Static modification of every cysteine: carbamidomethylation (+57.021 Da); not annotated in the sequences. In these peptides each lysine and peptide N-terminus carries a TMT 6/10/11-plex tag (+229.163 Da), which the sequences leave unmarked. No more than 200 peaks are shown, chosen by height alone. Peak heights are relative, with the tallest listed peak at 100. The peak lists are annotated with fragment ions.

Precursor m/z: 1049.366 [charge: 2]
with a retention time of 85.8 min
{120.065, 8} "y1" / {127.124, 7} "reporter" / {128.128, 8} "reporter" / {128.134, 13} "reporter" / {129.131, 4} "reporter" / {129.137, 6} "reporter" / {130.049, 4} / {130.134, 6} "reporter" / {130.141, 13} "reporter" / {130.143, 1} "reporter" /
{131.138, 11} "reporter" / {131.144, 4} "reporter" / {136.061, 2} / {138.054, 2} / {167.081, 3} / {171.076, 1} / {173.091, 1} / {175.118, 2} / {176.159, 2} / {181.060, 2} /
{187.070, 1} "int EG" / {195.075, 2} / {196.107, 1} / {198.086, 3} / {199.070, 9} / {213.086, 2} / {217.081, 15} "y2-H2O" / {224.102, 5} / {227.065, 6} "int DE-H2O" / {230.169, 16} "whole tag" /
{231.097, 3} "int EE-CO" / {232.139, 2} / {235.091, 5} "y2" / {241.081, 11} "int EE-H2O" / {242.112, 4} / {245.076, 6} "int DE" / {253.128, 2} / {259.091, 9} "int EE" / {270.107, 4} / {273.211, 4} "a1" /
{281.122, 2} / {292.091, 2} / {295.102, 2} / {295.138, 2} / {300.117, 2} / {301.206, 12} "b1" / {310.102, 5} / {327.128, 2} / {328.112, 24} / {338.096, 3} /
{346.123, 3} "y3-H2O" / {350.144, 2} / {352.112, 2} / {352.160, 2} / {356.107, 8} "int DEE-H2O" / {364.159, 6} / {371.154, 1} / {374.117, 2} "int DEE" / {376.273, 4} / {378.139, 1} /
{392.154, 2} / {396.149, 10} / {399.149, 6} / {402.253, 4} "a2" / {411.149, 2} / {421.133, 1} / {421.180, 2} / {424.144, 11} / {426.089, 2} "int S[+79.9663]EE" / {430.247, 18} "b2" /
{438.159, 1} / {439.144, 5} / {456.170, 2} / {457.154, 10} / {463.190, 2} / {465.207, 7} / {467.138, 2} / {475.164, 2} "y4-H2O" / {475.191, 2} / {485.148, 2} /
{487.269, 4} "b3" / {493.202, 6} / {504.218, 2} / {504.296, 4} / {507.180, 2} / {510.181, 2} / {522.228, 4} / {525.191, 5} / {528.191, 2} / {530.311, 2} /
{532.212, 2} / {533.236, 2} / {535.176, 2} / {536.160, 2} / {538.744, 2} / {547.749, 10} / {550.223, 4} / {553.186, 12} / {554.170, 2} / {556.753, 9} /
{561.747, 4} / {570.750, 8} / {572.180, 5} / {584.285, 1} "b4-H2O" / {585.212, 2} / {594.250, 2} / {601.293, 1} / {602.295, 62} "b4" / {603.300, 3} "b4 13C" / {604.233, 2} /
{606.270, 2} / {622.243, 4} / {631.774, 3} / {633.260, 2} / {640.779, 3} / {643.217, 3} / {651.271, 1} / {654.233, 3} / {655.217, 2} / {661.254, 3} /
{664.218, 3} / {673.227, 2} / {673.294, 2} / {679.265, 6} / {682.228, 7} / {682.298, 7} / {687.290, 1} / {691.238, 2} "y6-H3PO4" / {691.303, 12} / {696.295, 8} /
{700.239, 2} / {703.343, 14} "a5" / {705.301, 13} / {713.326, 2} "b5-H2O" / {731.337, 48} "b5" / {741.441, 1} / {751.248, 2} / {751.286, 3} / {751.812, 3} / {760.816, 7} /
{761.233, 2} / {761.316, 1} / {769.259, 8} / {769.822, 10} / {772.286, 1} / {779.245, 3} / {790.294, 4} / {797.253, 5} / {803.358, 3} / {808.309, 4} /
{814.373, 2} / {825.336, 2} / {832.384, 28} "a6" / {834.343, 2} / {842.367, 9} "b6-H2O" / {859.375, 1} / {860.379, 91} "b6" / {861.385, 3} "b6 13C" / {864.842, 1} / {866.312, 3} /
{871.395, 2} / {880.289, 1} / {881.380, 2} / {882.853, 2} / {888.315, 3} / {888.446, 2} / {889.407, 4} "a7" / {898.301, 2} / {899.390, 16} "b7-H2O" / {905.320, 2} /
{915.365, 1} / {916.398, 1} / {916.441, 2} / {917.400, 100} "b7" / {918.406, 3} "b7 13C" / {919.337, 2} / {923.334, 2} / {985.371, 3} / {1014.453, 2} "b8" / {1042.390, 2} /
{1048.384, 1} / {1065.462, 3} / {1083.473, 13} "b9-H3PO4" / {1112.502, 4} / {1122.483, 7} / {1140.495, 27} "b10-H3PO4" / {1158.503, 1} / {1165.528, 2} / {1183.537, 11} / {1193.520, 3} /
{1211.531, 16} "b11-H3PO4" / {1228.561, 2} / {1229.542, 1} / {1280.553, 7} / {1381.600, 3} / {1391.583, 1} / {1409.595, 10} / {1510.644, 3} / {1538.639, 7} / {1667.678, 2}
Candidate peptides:
- AEGDEEGPS[+79.9663]GAS[+79.9663]EEEDT [0.95]
Mods: phosphorylation on S9 and phosphorylation on S12
Formula: C73[13C]4H119N18[15N]O45P2
Intensity explained: 55%
Cleavages seen: 10 of 16
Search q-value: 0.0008

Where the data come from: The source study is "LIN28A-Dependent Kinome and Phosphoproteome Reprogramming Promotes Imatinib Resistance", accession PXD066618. The sample is from Homo sapiens. Digested with trypsin. Instrument = Q Exactive Plus; fragmentation = HCD.